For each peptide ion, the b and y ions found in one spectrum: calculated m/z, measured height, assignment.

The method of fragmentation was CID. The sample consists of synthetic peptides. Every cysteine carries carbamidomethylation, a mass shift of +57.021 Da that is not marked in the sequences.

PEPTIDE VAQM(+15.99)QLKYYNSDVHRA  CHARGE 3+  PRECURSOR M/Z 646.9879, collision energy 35
241.65 7 (y4++); 246.16 7 (y2); 299.17 16 (b3); 342.67 9 (y6++)
383.21 35 (y3); 399.70 16 (y7++); 408.23 7 (b7++); 446.21 9 (b4)
481.23 23 (y8++); 482.28 44 (y4); 489.76 19 (b8++); 562.76 16 (y9++)
571.29 19 (b9++); 574.27 42 (b5); 597.31 65 (y5); 626.81 91 (y10++)
628.31 28 (b10++); 671.83 14 (b11++); 683.35 28 (y11++); 684.34 67 (y6)
687.35 21 (b6); 729.34 21 (b12++); 747.38 35 (y12++); 778.87 9 (b13++)
798.39 93 (y7); 815.44 23 (b7); 820.90 100 (y13++); 847.40 14 (b14++)
884.93 65 (y14++); 920.44 28 (y15++); 925.45 7 (b15++); 961.45 19 (y8)
978.51 28 (b8); 1124.51 5 (y9); 1141.57 9 (b9); 1255.61 2 (b10)

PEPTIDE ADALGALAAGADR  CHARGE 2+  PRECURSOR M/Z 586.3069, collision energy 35
175.12 2 (y1); 187.07 3 (b2); 258.11 11 (b3); 290.15 8 (y2)
361.18 13 (y3); 371.19 11 (b4); 401.21 3 (y9++); 418.20 100 (y4)
428.21 11 (b5); 457.76 7 (y10++); 489.24 65 (y5); 493.27 11 (y11++)
499.25 30 (b6); 550.79 36 (y12++); 560.28 88 (y6); 612.34 38 (b7)
673.36 52 (y7); 683.37 45 (b8); 744.40 20 (y8); 754.41 94 (b9)
801.42 62 (y9); 811.43 14 (b10); 882.47 11 (b11); 914.51 7 (y10)
985.54 4 (y11); 997.49 3 (b12)

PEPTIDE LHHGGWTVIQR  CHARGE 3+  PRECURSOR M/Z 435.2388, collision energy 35
175.12 3 (y1); 208.63 7 (y3++); 251.15 9 (b2); 258.17 11 (y4++)
303.18 26 (y2); 308.69 11 (y5++); 344.67 27 (b6++); 388.21 4 (b3)
395.19 83 (b7++); 401.73 3 (y6++); 416.26 100 (y3); 445.23 57 (b4)
501.27 20 (b9++); 502.25 3 (b5); 515.33 49 (y4); 527.28 6 (y9++)
565.30 3 (b10++); 595.81 5 (y10++); 616.38 16 (y5); 688.33 13 (b6)
789.38 6 (b7); 888.45 4 (b8)

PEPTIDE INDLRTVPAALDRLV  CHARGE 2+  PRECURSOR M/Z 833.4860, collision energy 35
343.16 1 (b3); 387.27 10 (y3); 605.87 2 (y11++); 612.35 7 (b5)
640.35 1 (b12++); 662.41 100 (y12++); 686.42 1 (y6); 718.40 12 (b13++)
719.92 4 (y13++); 774.95 5 (b14++); 776.94 2 (y14++); 812.46 6 (b7)
854.51 14 (y8); 953.58 4 (y9); 980.55 2 (b9); 1051.59 3 (b10)
1054.63 7 (y10); 1164.67 2 (b11); 1279.70 12 (b12)

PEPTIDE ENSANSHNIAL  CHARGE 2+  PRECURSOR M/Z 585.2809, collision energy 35
203.14 16 (y2); 244.09 5 (b2); 284.17 4 (y5++); 316.22 3 (y3)
327.68 3 (y6++); 384.70 8 (y7++); 402.16 1 (b4); 420.22 3 (y8++)
463.74 6 (y9++); 484.22 17 (b9++); 516.20 1 (b5); 519.73 100 (b10++)
520.76 27 (y10++); 567.32 90 (y5); 654.36 5 (y6); 740.30 1 (b7)
768.40 6 (y7); 839.44 3 (y8); 854.34 3 (b8); 926.47 6 (y9)
967.42 32 (b9); 1038.46 8 (b10)